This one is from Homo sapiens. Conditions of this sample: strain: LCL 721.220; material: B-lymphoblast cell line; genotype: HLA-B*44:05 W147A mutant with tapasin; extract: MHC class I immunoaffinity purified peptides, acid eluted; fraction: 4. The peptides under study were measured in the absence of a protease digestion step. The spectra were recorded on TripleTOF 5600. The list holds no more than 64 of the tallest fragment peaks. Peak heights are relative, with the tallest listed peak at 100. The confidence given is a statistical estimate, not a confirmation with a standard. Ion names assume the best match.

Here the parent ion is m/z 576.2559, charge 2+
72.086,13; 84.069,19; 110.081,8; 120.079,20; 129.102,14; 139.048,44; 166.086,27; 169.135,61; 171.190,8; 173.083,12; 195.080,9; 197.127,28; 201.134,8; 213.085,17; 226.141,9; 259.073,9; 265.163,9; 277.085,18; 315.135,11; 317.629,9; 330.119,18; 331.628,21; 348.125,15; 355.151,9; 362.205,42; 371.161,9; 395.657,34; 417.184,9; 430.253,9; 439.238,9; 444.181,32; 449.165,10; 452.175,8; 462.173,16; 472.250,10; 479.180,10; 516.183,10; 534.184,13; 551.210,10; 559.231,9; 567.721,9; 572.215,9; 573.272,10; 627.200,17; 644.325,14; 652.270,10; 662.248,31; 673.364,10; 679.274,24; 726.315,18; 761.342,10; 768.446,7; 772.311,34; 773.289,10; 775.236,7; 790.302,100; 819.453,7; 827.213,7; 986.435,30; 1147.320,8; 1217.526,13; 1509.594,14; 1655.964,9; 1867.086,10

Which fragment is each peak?
y(1) +F = 166.09, y(2) +V = 265.16, y(3) +P = 362.21, b(3) +AEM(ox) = 348.13, b(5) +EG = 534.18, b(6) +Q = 662.25, b(7) +Q = 790.30, b(9) +PV = 986.44, y(4)-H2O = 472.25, b(3)-H2O = 330.12, b(5)-H2O = 516.18, b(7)-CH4SO = 726.32, b(7)-H2O = 772.31, b(7)-NH3 = 773.29, internal-EGQ = 315.14, internal-M(ox)EGQ = 462.17, Imm-F = 120.08

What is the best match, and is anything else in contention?
AEM(ox)EGQQPVF (confidence 0.99)